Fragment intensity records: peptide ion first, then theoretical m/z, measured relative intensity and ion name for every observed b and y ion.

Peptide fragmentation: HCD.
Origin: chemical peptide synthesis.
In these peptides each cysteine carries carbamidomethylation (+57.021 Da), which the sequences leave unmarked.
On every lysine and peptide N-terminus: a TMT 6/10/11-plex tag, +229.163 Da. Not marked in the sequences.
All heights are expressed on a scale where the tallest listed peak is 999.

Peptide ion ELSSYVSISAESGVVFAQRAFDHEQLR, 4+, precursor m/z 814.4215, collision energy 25
```
646.361 | 100 b4
682.363 | 125 y5
685.850 | 50 y11^2
716.359 | 100 y19^3
754.054 | 100 y20^3
759.384 | 100 y12^2
783.065 | 75 y21^3
808.918 | 150 y13^2
809.424 | 524 b5
858.452 | 150 y14^2
886.963 | 400 y15^2
908.493 | 325 b6
930.479 | 425 y16^2
995.000 | 500 y17^2
995.525 | 874 b7
1030.519 | 524 y18^2
1074.035 | 999 y19^2
1108.609 | 100 b8
1130.577 | 125 y20^2
1174.093 | 275 y21^2
1195.641 | 25 b9
1223.627 | 25 y22^2
```

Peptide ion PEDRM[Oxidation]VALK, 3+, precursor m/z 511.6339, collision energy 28
```
364.200 | 333 b4^2
376.276 | 666 y1
456.266 | 333 b2
481.805 | 999 y6^2
489.360 | 333 y2
539.318 | 666 y7^2
560.397 | 333 y3
571.292 | 333 b3
```

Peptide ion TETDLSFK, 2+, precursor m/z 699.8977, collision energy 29
```
331.218 | 150 b1
376.276 | 290 y1
460.260 | 250 b2
523.344 | 100 y2
561.308 | 50 b3
610.376 | 230 y3
676.335 | 999 b4
723.460 | 799 y4
789.419 | 160 b5
838.487 | 140 y5
876.451 | 200 b6
939.535 | 280 y6
1023.520 | 120 b7
1068.578 | 230 y7
```

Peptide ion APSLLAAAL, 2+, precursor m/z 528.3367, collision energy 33
```
132.102 | 112 y1
203.139 | 212 y2
274.176 | 25 y3
301.207 | 50 b1
485.292 | 50 b3
598.376 | 999 b4
711.460 | 537 b5
782.497 | 350 b6
853.534 | 200 b7
924.572 | 50 b8
```

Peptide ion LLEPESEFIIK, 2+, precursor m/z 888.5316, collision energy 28
```
343.254 | 360 b1
376.276 | 380 y1
456.338 | 310 b2
489.360 | 180 y2
585.381 | 999 b3
596.345 | 60 y8^2
602.444 | 80 y3
682.434 | 10 b4
749.512 | 120 y4
811.476 | 130 b5
878.555 | 50 y5
898.508 | 50 b6
965.587 | 100 y6
1027.551 | 80 b7
1094.630 | 20 y7
1174.619 | 60 b8
1191.682 | 589 y8
1287.703 | 80 b9
1320.725 | 120 y9
1400.787 | 70 b10
1433.809 | 100 y10
```